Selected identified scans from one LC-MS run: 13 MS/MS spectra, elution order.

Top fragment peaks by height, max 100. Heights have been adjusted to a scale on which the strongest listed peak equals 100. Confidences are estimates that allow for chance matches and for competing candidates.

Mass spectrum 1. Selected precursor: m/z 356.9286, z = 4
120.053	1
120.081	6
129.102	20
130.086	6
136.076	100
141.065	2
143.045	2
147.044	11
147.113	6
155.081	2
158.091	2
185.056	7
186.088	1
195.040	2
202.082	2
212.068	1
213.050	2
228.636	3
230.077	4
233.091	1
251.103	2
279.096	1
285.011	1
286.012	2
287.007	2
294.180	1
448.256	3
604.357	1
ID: YDNADNKRPGFK
Confidence: very likely, 90%
Mass error: +0.6 ppm | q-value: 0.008
Marked peaks: {"136.08": "imm(Y)", "129.10": "y1-H2O+", "147.11": "y1+", "120.08": "imm(F)", "130.09": "y1-NH3+", "230.08": "internal DN", "448.26": "y4+", "158.09": "internal NA-CO", "202.08": "internal DN-CO", "155.08": "internal PG", "251.10": "a2+", "186.09": "internal NA", "279.10": "b2+", "294.18": "y2+", "604.36": "y5+"}

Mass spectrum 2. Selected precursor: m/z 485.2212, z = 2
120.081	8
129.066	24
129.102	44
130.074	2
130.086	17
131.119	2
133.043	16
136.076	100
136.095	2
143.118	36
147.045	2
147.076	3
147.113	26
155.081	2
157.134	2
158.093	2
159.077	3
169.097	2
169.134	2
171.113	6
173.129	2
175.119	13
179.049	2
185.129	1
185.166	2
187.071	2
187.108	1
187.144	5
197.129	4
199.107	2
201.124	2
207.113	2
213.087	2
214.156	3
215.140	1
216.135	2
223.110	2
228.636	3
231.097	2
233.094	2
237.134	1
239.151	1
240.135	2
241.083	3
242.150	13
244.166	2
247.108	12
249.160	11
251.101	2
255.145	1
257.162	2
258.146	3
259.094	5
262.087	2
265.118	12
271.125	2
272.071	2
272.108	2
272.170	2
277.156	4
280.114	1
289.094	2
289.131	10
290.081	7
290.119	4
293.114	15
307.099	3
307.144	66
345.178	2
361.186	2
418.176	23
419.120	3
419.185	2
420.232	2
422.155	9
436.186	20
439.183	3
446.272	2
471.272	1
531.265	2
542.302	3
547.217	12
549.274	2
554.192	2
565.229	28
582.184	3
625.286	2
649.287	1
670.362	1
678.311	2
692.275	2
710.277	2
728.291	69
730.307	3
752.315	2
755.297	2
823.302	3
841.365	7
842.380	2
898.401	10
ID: AGIYEEC[Carbamidomethyl]K
Confidence: near certain, 99%
Mass error: +0.5 ppm | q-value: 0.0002
Marked peaks: {"136.08": "imm(Y)", "728.29": "y5+", "307.14": "y2+", "129.10": "y1-H2O+", "143.12": "internal GI-CO", "565.23": "y4+", "147.11": "y1+", "129.07": "b2+", "418.18": "y3-H2O+", "436.19": "y3+", "130.09": "y1-NH3+", "133.04": "imm(C(cam))", "293.11": "internal YE", "242.15": "b3+", "265.12": "internal YE-CO", "547.22": "y4-H2O+", "249.16": "internal IY-CO", "289.13": "y2-H2O+", "898.40": "y7+", "422.16": "internal YEE", "290.08": "internal EC[Carbamidomethyl]", "171.11": "internal GI", "259.09": "internal EE", "290.12": "y2-NH3+", "277.16": "internal IY", "582.18": "internal YEEC[Carbamidomethyl]", "214.16": "a3+", "419.12": "internal EEC[Carbamidomethyl]", "241.08": "internal EE-H2O", "710.28": "y5-H2O+", "262.09": "internal EC[Carbamidomethyl]-CO", "272.07": "internal EC[Carbamidomethyl]-H2O", "231.10": "internal EE-CO"}

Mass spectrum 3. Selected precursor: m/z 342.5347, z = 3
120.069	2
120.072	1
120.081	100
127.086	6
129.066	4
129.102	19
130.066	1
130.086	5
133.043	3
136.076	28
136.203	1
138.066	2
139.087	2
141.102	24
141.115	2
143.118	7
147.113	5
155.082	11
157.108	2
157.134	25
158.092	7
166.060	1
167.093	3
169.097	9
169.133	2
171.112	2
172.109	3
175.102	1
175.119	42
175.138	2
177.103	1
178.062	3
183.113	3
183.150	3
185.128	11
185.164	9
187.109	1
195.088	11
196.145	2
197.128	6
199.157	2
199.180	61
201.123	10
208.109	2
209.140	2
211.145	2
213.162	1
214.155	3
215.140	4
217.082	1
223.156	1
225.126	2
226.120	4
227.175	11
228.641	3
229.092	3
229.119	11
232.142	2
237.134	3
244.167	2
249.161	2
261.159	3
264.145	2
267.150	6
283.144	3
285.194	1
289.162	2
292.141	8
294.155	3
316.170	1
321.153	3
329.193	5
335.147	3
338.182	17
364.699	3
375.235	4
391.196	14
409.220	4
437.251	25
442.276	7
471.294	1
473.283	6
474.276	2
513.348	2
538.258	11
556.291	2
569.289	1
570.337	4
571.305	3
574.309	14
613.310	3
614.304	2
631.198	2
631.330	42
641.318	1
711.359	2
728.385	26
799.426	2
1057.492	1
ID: IIAPGHVYR
Confidence: near certain, 99%
Mass error: +0.5 ppm | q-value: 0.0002
Marked peaks: {"199.18": "a2+", "631.33": "y5+", "175.12": "y1+", "136.08": "imm(Y)", "728.39": "y6+", "437.25": "y3+", "338.18": "y2+", "574.31": "y4+", "227.18": "b2+", "292.14": "internal PGH", "158.09": "y1-NH3+", "226.12": "internal APG", "294.16": "internal GHV", "321.15": "y2-NH3+", "364.70": "y6++", "799.43": "y7+", "614.30": "y5-NH3+", "711.36": "y6-NH3+", "157.11": "y1-H2O+", "316.17": "y5++"}

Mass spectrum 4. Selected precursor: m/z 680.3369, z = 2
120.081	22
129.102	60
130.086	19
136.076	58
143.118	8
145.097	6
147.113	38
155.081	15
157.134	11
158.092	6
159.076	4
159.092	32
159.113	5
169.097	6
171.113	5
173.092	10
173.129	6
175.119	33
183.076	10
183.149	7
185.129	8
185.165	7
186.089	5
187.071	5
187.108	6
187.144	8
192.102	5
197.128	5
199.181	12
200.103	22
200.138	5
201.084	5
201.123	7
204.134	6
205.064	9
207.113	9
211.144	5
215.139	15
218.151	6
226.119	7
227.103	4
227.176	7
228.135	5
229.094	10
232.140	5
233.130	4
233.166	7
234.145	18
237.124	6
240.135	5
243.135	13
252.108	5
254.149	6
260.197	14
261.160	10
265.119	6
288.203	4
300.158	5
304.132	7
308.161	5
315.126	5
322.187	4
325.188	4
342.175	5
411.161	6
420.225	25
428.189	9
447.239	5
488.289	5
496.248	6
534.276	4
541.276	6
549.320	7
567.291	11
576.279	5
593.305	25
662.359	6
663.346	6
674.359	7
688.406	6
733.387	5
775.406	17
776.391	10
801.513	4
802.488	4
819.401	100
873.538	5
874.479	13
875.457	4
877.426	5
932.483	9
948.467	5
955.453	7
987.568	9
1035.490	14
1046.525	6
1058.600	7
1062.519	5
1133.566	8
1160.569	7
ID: AQNNIPEPFSSR
Confidence: near certain, 99%
Mass error: +1.0 ppm | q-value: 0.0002
Marked peaks: {"819.40": "y7+", "175.12": "y1+", "593.31": "y5+", "120.08": "imm(F)", "200.10": "b2+", "183.08": "b2-NH3+", "428.19": "b4+", "932.48": "y8+", "1160.57": "y10+", "541.28": "b5+", "1046.53": "y9+", "496.25": "y4+", "158.09": "y1-NH3+", "411.16": "b4-NH3+", "342.18": "internal NNI", "576.28": "y5-NH3+", "325.19": "internal NIP"}

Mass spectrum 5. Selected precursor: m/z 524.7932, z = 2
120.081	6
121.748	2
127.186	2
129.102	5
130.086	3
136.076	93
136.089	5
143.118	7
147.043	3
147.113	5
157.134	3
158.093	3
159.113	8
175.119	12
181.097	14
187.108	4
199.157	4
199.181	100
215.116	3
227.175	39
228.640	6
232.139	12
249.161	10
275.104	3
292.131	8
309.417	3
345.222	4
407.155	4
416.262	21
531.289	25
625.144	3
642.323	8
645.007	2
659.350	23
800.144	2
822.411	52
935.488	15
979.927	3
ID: ILYQDALGR
Confidence: near certain, 99%
Mass error: +0.5 ppm | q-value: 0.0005
Marked peaks: {"199.18": "a2+", "136.08": "imm(Y)", "822.41": "y7+", "227.18": "b2+", "531.29": "y5+", "659.35": "y6+", "416.26": "y4+", "935.49": "y8+", "175.12": "y1+", "232.14": "y2+", "292.13": "internal YQ", "642.32": "y6-NH3+", "407.16": "internal YQD", "345.22": "y3+", "158.09": "y1-NH3+", "215.12": "y2-NH3+"}

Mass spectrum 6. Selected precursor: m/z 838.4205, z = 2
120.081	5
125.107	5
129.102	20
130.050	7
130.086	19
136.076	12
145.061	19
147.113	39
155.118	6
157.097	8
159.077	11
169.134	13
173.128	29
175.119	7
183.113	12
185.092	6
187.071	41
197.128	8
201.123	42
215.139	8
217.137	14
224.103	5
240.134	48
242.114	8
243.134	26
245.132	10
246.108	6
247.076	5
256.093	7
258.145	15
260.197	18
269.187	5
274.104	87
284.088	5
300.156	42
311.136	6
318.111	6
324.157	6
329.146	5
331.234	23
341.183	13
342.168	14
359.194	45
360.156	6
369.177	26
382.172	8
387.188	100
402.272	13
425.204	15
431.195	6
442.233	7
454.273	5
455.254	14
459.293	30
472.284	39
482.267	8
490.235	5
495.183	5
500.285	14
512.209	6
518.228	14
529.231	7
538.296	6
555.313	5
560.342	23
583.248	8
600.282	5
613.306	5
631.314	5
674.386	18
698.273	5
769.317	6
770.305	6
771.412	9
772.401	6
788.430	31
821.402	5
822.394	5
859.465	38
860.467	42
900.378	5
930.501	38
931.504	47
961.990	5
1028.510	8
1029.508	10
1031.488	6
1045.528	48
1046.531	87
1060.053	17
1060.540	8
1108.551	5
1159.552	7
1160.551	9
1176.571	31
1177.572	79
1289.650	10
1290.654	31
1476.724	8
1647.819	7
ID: LSGELMDAANNTGAAIK
Confidence: near certain, 99%
Mass error: +1.1 ppm | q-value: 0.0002
Marked peaks: {"387.19": "b4+", "274.10": "internal SGE", "1045.53": "y11+", "240.13": "b3-H2O+", "359.19": "a4+", "201.12": "b2+", "300.16": "internal GEL", "147.11": "y1+", "859.47": "y9+", "930.50": "y10+", "788.43": "y8+", "1176.57": "y12+", "459.29": "y5+", "173.13": "a2+", "369.18": "b4-H2O+", "560.34": "y6+", "331.23": "y3+", "129.10": "y1-H2O+", "130.09": "y1-NH3+", "674.39": "y7+", "260.20": "y2+", "258.15": "b3+", "402.27": "y4+", "183.11": "b2-H2O+", "1029.51": "y11-NH3+ isotope", "1289.65": "y13+", "1160.55": "y12-NH3+ isotope", "482.27": "b5-H2O+", "1028.51": "y11-NH3+", "256.09": "internal SGE-H2O", "1159.55": "y12-NH3+", "318.11": "internal MDA", "431.20": "internal GELM", "631.31": "b6+", "613.31": "b6-H2O+"}

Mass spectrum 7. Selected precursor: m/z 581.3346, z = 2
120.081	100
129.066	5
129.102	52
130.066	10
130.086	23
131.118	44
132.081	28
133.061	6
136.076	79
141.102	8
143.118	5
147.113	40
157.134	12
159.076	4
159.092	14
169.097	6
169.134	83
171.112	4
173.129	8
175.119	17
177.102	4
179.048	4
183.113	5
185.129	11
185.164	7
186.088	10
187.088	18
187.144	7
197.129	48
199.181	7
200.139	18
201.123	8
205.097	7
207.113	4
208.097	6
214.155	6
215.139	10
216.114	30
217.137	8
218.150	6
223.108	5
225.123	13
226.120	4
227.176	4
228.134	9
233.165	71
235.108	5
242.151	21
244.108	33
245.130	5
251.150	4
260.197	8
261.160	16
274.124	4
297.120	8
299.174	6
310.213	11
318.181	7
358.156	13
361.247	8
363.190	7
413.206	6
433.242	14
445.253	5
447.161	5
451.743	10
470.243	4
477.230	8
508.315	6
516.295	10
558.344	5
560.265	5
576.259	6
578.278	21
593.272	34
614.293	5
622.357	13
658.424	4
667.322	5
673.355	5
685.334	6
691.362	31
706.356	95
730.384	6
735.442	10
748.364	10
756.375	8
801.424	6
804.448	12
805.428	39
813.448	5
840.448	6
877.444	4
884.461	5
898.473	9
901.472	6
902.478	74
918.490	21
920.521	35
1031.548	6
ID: LQGQINFTLK
Confidence: near certain, 99%
Mass error: -0.6 ppm | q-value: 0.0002
Marked peaks: {"120.08": "imm(F)", "902.48": "b8+", "129.10": "y1-H2O+", "147.11": "y1+", "920.52": "y8+", "130.09": "y1-NH3+", "242.15": "b2+", "225.12": "b2-NH3+", "622.36": "y5+", "735.44": "y6+", "260.20": "y2+", "361.25": "y3+", "508.32": "y4+", "299.17": "b3+", "1031.55": "y9-NH3+", "801.42": "b7+", "214.16": "a2+", "884.46": "b8-H2O+"}
Another precursor seems to contribute: IFPVLC[Carbamidomethyl]GSAAK (2+), giving y2+ 218.15, b2+ 261.16, y5+ 433.24, y6+ 593.27, y7+ 706.36, y8+ 805.43

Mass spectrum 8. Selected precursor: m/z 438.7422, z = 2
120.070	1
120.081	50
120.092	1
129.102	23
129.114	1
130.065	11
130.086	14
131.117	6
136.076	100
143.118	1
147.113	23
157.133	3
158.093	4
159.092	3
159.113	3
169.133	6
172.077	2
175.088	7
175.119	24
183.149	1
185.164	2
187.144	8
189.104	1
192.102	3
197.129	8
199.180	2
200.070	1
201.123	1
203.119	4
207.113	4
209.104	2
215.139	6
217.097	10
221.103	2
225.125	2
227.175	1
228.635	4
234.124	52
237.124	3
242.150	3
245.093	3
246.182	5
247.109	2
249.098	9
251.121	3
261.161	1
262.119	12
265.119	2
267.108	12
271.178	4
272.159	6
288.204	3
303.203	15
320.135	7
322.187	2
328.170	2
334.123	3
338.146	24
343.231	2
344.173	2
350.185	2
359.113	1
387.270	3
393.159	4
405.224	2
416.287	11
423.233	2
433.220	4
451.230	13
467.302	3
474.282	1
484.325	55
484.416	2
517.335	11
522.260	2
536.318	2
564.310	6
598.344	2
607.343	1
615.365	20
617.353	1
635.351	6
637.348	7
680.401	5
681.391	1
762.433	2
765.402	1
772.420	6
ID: NFMPVLR
Confidence: near certain, 99%
Mass error: +1.3 ppm | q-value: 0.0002
Marked peaks: {"484.33": "y4+", "234.12": "a2+", "120.08": "imm(F)", "175.12": "y1+", "615.37": "y5+", "262.12": "b2+", "271.18": "y2-NH3+", "158.09": "y1-NH3+", "393.16": "b3+", "288.20": "y2+", "245.09": "b2-NH3+", "387.27": "y3+", "467.30": "y4-NH3+", "762.43": "y6+", "328.17": "internal MPV", "598.34": "y5-NH3+", "129.11": "imm(R)"}
Another precursor seems to contribute: EHALLAYTLGVK (3+), giving y1+ 147.11, y2+ 246.18, b2+ 267.11, y3+ 303.20, b3+ 338.15, y4+ 416.29, b4+ 451.23, y5+ 517.34, b5+ 564.31, b6+ 635.35, y6+ 680.40

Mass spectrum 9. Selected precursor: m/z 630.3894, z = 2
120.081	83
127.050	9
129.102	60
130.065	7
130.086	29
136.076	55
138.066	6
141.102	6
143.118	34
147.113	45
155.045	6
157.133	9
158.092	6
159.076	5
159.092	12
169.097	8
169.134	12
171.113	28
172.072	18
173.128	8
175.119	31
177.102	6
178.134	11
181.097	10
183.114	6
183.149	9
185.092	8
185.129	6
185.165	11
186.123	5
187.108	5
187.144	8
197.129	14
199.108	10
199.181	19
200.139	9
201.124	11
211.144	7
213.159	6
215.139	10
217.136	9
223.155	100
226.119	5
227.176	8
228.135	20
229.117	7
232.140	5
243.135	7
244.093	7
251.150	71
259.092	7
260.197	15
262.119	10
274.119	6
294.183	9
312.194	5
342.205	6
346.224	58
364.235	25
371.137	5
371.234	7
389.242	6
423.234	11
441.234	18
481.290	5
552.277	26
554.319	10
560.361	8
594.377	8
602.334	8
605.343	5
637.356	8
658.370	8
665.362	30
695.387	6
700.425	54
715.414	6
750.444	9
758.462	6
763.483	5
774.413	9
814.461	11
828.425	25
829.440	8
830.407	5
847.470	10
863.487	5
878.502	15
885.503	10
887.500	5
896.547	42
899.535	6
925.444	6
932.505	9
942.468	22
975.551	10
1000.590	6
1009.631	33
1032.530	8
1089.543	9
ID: HIIPVPTIELK
Confidence: near certain, 99%
Mass error: -0.5 ppm | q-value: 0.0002
Marked peaks: {"223.16": "a2+", "251.15": "b2+", "129.10": "y1-H2O+", "346.22": "b3-H2O+", "700.43": "y6+", "147.11": "y1+", "896.55": "y8+", "1009.63": "y9+", "130.09": "y1-NH3+", "364.24": "b3+", "441.23": "internal PTIE", "260.20": "y2+", "554.32": "internal PTIEL", "294.18": "internal PVP", "560.36": "b5+", "637.36": "internal PVPTIE", "371.23": "y3-H2O+", "1000.59": "b9+", "342.21": "y6-NH3++", "758.46": "b7+", "389.24": "y3+", "312.19": "internal PTI"}

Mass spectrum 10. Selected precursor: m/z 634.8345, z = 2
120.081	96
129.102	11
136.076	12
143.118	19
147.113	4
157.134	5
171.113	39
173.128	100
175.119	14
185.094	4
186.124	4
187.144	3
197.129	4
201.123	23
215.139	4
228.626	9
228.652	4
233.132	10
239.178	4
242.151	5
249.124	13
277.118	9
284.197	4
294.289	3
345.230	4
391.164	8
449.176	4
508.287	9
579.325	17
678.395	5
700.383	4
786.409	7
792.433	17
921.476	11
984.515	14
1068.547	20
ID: SIFENVAYGLR
Confidence: near certain, 99%
Mass error: -1.3 ppm | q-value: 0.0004
Marked peaks: {"173.13": "a2+", "120.08": "imm(F)", "171.11": "internal VA", "201.12": "b2+", "1068.55": "y9+", "143.12": "internal VA-CO", "792.43": "y7+", "579.33": "y5+", "175.12": "y1+", "249.12": "internal FE-CO", "136.08": "imm(Y)", "921.48": "y8+", "277.12": "internal FE", "508.29": "y4+", "391.16": "internal FEN", "678.40": "y6+", "345.23": "y3+"}

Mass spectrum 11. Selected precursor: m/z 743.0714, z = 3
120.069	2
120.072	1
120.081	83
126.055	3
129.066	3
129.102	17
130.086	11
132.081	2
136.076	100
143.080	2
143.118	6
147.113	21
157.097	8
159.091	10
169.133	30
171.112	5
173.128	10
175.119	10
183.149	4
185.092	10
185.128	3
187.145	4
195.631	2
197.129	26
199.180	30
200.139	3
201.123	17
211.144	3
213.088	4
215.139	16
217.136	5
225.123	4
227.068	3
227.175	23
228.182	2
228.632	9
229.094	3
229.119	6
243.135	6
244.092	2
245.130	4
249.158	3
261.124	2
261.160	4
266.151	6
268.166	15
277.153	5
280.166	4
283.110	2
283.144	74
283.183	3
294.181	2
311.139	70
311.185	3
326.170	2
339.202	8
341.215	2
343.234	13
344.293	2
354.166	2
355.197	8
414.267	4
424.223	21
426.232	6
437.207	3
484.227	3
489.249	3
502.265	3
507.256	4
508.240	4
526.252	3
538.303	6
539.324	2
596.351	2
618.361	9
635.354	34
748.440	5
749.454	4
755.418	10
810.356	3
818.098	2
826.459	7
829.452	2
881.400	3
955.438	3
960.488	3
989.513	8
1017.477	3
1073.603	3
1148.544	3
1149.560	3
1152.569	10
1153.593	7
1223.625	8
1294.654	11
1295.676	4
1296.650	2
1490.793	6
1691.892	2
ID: FYIILSPVAAYYAHGFAPVK
Confidence: near certain, 99%
Mass error: +2.1 ppm | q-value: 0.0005
Marked peaks: {"136.08": "imm(Y)", "120.08": "imm(F)", "283.14": "a2+", "311.14": "b2+", "169.13": "internal PV-CO", "199.18": "internal II-CO", "197.13": "internal PV", "227.18": "internal II", "147.11": "y1+", "424.22": "b3+", "129.10": "y1-H2O+", "201.12": "internal LS", "268.17": "internal PVA", "343.23": "y3+", "1294.65": "y12+", "130.09": "y1-NH3+", "185.09": "internal SP", "1152.57": "y10+", "173.13": "internal LS-CO", "755.42": "y7+", "618.36": "y6+", "355.20": "internal SPVA", "989.51": "y9+", "157.10": "internal SP-CO", "1223.63": "y11+", "339.20": "internal PVAA", "826.46": "y8+", "143.12": "internal VA-CO", "1490.79": "y14+", "171.11": "internal VA", "277.15": "internal YI", "414.27": "y4+", "249.16": "internal YI-CO", "502.27": "internal PVAAY", "143.08": "internal AA"}

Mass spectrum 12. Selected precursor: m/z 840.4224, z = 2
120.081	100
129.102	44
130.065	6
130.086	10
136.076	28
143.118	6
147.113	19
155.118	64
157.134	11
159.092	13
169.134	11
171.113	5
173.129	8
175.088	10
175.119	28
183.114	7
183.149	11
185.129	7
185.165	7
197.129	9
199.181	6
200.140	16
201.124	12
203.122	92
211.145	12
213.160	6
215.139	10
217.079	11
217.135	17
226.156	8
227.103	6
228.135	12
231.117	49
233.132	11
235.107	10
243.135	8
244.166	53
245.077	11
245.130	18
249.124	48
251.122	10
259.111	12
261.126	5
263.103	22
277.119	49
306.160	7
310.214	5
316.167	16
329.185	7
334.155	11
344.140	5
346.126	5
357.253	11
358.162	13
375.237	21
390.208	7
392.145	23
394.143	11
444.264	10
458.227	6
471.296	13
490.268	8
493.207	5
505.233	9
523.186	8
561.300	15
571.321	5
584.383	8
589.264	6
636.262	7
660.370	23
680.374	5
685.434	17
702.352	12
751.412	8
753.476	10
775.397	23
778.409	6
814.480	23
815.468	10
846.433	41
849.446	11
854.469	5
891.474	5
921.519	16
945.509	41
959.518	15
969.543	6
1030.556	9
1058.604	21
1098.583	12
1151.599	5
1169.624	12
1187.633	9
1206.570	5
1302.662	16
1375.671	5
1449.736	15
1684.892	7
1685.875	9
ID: VMFDELMETLNLPK
Confidence: near certain, 99%
Mass error: -0.5 ppm | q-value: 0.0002
Marked peaks: {"120.08": "imm(F)", "203.12": "a2+", "244.17": "y2+", "231.12": "b2+", "129.10": "y1-H2O+", "945.51": "y8+", "814.48": "y7+", "392.15": "internal FDE", "1058.60": "y9+", "147.11": "y1+", "685.43": "y6+", "1302.66": "y11+", "1449.74": "y12+", "471.30": "y4+", "358.16": "internal DEL", "1169.62": "y10-H2O+", "394.14": "internal MFD", "357.25": "y3+", "130.09": "y1-NH3+", "1187.63": "y10+", "505.23": "internal FDEL", "584.38": "y5+", "226.16": "y2-H2O+", "523.19": "internal MFDE", "329.19": "internal TLN", "458.23": "internal ETLN", "493.21": "b4+"}

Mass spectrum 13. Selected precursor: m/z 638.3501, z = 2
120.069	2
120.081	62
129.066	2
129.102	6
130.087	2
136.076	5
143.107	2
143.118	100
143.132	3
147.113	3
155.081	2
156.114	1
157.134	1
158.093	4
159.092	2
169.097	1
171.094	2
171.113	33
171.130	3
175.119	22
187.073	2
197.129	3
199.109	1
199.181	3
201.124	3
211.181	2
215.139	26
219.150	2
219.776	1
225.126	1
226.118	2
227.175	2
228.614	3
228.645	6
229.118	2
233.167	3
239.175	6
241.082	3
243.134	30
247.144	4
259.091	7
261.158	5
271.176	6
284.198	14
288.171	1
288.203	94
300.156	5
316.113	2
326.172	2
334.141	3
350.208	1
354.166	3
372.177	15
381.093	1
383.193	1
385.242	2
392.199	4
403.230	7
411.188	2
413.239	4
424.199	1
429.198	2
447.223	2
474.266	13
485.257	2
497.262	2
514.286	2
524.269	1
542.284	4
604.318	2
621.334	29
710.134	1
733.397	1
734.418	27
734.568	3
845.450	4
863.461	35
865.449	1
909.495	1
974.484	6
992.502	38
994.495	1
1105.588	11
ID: GIIEELFADLR
Confidence: near certain, 99%
Mass error: -1.1 ppm | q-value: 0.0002
Marked peaks: {"143.12": "a2+", "288.20": "y2+", "120.08": "imm(F)", "992.50": "y8+", "863.46": "y7+", "171.11": "b2+", "243.13": "internal IE", "621.33": "y5+", "734.42": "y6+", "215.14": "internal IE-CO", "175.12": "y1+", "372.18": "internal IEE", "284.20": "b3+", "474.27": "y4+", "1105.59": "y9+", "259.09": "internal EE", "403.23": "y3+", "271.18": "y2-NH3+", "300.16": "internal ADL", "261.16": "internal LF", "413.24": "b4+", "542.28": "b5+", "158.09": "y1-NH3+", "845.45": "y7-H2O+", "199.18": "internal II-CO", "334.14": "internal FAD", "241.08": "internal EE-H2O", "233.17": "internal LF-CO", "354.17": "internal IEE-H2O", "201.12": "internal DL-CO", "229.12": "internal DL", "385.24": "a4+", "227.18": "internal II", "187.07": "internal AD", "514.29": "a5+", "485.26": "internal IIEE", "447.22": "internal LFAD", "524.27": "b5-H2O+"}

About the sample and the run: Peptides were generated by digestion with trypsin. Instrument: Q Exactive HF (fragmentation by HCD).